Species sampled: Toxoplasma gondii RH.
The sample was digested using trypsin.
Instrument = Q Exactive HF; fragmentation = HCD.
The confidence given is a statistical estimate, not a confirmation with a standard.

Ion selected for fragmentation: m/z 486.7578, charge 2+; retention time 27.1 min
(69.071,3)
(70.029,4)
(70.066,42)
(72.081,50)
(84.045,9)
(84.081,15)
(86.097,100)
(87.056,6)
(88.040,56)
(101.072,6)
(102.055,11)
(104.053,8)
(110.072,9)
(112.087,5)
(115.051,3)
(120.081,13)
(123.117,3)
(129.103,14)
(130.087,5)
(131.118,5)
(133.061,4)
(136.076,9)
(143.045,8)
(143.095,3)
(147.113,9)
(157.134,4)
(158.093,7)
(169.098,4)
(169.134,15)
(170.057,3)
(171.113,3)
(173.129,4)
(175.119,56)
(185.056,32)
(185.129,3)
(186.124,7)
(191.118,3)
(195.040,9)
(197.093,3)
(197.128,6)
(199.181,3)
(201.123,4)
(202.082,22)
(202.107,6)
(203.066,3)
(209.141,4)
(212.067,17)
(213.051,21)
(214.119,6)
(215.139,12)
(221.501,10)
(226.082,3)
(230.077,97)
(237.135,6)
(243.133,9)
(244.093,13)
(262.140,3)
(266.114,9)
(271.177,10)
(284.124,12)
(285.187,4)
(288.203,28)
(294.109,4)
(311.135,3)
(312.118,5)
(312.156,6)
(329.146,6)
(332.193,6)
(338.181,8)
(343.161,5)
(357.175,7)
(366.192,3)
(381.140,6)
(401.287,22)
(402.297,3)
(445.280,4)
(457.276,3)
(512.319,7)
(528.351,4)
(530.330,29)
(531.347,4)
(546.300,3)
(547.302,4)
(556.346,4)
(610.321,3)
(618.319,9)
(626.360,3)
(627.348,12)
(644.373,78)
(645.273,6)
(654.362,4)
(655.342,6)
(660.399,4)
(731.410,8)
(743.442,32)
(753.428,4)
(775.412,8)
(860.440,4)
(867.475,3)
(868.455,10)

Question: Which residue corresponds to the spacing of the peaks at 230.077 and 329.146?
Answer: Measured gap 99.069 versus residue mass 99.068: a match to valine (V).

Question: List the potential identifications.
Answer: DNVNEILR (0.99)

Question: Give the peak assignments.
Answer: 175.119: y(1), 288.203: y(2), 401.287: y(3), 530.330: y(4), 644.373: y(5), 743.442: y(6), 230.077: b(2), 329.146: b(3), 158.093: y(1)-NH3, 271.177: y(2)-NH3, 512.319: y(4)-H2O, 626.360: y(5)-H2O, 627.348: y(5)-NH3, 212.067: b(2)-H2O, 213.051: b(2)-NH3, 311.135: b(3)-H2O, 312.118: b(3)-NH3, 88.040: a(1), 202.082: a(2), 186.124: internal-NV-CO, 214.119: internal-NV, 215.139: internal-EI-CO, 226.082: internal-NE-H2O, 243.133: internal-EI, 244.093: internal-NE, 343.161: internal-VNE, 357.175: internal-NEI, 72.081: imm. V, 84.045: imm. E-H2O, 86.097: imm. L/I, 87.056: imm. N, 102.055: imm. E, 112.087: imm. R-NH3